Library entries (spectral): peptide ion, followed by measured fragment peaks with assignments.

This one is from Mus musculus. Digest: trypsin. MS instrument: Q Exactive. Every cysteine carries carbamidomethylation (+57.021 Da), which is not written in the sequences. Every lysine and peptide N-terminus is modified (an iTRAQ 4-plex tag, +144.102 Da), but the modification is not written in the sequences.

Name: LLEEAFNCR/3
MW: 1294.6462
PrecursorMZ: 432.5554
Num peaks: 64
102.055 27 immonium E
110.071 9
120.081 100 immonium F
130.050 6
133.043 4 immonium C(cam)
136.076 18
145.108 19 tag ion
149.045 5
150.058 6
151.041 4
158.092 10 y1-NH3
163.118 3
175.119 41 y1
188.151 5
191.117 4
199.071 7
200.619 4
208.953 5
210.950 10
217.097 5
218.162 5
230.198 6 a1
241.082 4
246.156 10
258.193 17 b1
260.136 26
291.214 19
301.198 4
304.161 4
318.123 8 y2-NH3
329.158 4
331.210 4
335.149 11 y2
342.017 5
343.015 12
344.015 23
345.012 4
359.204 8
360.028 5
361.027 8
362.026 19
371.278 10 b2
378.246 4
392.172 6
402.246 3
404.297 3
415.280 4
416.263 3
420.166 18
449.192 33 y3
472.324 3 a3
473.283 10
474.232 72
491.241 8
500.320 22 b3
519.235 8
558.371 3
579.235 3 y4-NH3
593.306 8
596.261 24 y4
621.301 16
629.363 19 b4
667.300 7 y5
750.339 5
Est. probability: 0.99

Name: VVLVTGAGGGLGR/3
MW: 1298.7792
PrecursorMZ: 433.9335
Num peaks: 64
101.071 6
110.071 35
120.081 57
130.065 9
136.076 34
145.108 40 tag ion
145.114 6
158.092 15 y1-NH3
159.076 7
159.092 35
163.118 19
166.086 14
175.119 41 y1
215.114 8 y2-NH3
228.182 7
232.140 11 y2
244.178 12 b1
244.657 6
255.145 5
257.161 6
258.194 6
273.135 8
273.167 12
285.134 8
288.204 6
291.215 100
292.177 7
319.722 8
335.138 5
337.696 18
343.246 34 b2
345.225 6 y3
348.236 37
352.158 10
362.252 11
384.203 7
386.252 17
402.246 12 y4
404.300 8
406.240 7
422.256 15
428.334 9 a3
432.185 15
454.278 6
456.330 61 b3
459.267 17 y5
461.321 19
469.291 5
488.306 8
498.290 13
499.269 5
506.283 6
516.289 52 y6
534.305 8
555.399 9 b4
574.404 13
583.334 7
587.326 8 y7
644.349 17 y8
674.388 13
721.474 19
722.420 7
730.402 6
867.463 14
Est. probability: 0.99

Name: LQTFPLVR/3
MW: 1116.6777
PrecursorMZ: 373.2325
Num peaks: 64
101.071 2 immonium Q
103.054 2
110.071 2
112.087 1 immonium R-NH3
120.081 100 immonium F
136.076 2
142.097 5
145.108 19 tag ion
145.114 2
146.097 2
158.092 7 y1-NH3
159.091 1
167.081 5
175.119 34 y1
179.633 2
183.149 23 int(PL-CO)
185.092 5
185.165 7 int(LV-CO)
186.091 3
211.144 18 int(PL)
212.637 7
213.160 4 int(LV)
214.154 1
221.128 2
221.151 3
226.635 2
228.052 3
230.197 8 a1
235.148 3
242.666 4 y4^2
244.178 1
246.157 6
255.146 1
257.161 10 y2-NH3
258.193 21 b1
259.151 1
260.136 3
266.999 2
268.995 5
274.152 7
274.187 11 y2
275.220 8
285.009 6
287.006 16
291.215 8
310.212 3 int(PLV)
345.225 2
352.233 1
355.069 3
357.067 6
358.257 2 a2
359.240 2
370.244 4 y3-NH3
376.267 2
386.252 16 b2
387.272 20 y3
404.299 5
443.274 4
459.304 4 a3
466.314 1 y4-H2O
467.297 7 y4-NH3
469.289 23 b3-H2O
484.324 55 y4
487.300 10 b3
Est. probability: 0.99

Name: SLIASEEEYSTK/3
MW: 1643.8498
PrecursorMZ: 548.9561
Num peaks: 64
102.055 27 immonium E
120.081 12
136.076 94 immonium Y
144.106 22
145.108 55 tag ion
155.082 14
157.134 29
175.119 24
185.129 24
207.138 44
228.182 9
230.198 16
232.141 11 b1
241.082 13
258.193 35
259.092 12
268.166 15
278.175 32
291.215 100 y1
331.189 14
345.225 42 b2
348.236 9
357.262 9
367.234 9
370.201 24
378.247 37
379.209 12
392.263 43 y2
402.247 9
414.284 12
430.315 18 a3
431.310 11
441.238 14
443.274 16
451.246 29
458.310 63 b3
477.318 17
478.258 8
479.295 73 y3
482.802 11
512.814 9
514.347 15
529.348 47 b4
530.306 21
531.290 45
542.342 83
598.369 31 b5-H2O
616.379 14 b5
637.295 9
640.381 15
642.359 39 y4
655.426 48
663.326 19
727.411 59 b6-H2O
745.422 21 b6
766.336 20
771.401 12 y5
818.490 11
840.496 37
874.465 25 b7
951.581 14
952.415 64
953.579 27
1003.507 13 b8
Est. probability: 0.99

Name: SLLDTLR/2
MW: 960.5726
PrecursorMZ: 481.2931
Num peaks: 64
110.071 3
112.087 3 immonium R-NH3
120.081 4
136.076 3
145.108 26 tag ion
145.114 3
156.113 2
158.092 10 y1-NH3
159.091 10
173.129 3
175.119 52 y1
183.149 6
187.108 3
187.144 5
201.123 3
204.145 6 a1
211.144 11
215.139 4
232.141 15 b1
257.161 3
264.183 6
271.176 6 y2-NH3
288.203 5 y2
291.215 6
292.177 7
310.212 6
312.155 4 int(LDT-H2O)
317.230 4 a2
330.167 2 int(LDT)
344.192 4
345.225 14 b2
358.212 3
361.219 3
372.224 3 y3-NH3
379.233 5
389.250 40 y3
397.244 5
404.298 2
430.314 4 a3
443.259 3
451.245 4
458.309 9 b3
460.288 6
472.290 2 prec-H2O^2
475.226 4
487.252 4 y4-NH3
502.317 4
504.277 8 y4
522.283 2
573.333 20 b4
573.373 4
594.300 4
617.362 13 y5
622.295 4
652.414 3
653.396 5
656.374 8 b5-H2O
670.424 73
674.387 5 b5
730.446 17 y6
773.448 3
799.473 6
800.466 5
817.483 100
Est. probability: 0.99

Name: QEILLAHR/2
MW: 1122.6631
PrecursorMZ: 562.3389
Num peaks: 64
110.071 26 immonium H
136.076 8
145.108 47 tag ion
145.114 5
158.092 9 y1-NH3
161.104 4
163.119 5
175.119 67 y1
188.151 4
207.138 4
209.103 6 int(AH)
216.145 5
228.183 6
230.197 6
245.172 8 a1
252.145 9
258.193 13
273.168 19 b1
291.215 59
295.151 14 y2-NH3
312.177 9 y2
317.194 7
348.237 4
357.262 5
366.189 9 y3-NH3
371.193 4
372.236 5
374.216 5 a2
383.214 10 y3
388.268 5
402.210 23 b2
416.262 10
425.213 4
446.272 7
454.278 14
487.301 6 a3
488.781 16
496.299 12 y4
515.295 26 b3
525.316 24
531.289 4
532.326 5
544.299 4
544.359 4
553.826 25 prec-NH3^2
600.344 8
609.383 23 y5
628.379 27 b4
640.343 11
722.467 24 y6
741.463 16 b5
750.389 4
751.376 10
768.404 8
812.500 11 b6
832.450 9
851.510 45 y7
867.469 18
961.560 9
962.544 18
976.556 14
978.507 8
979.478 7
979.571 100
Est. probability: 0.99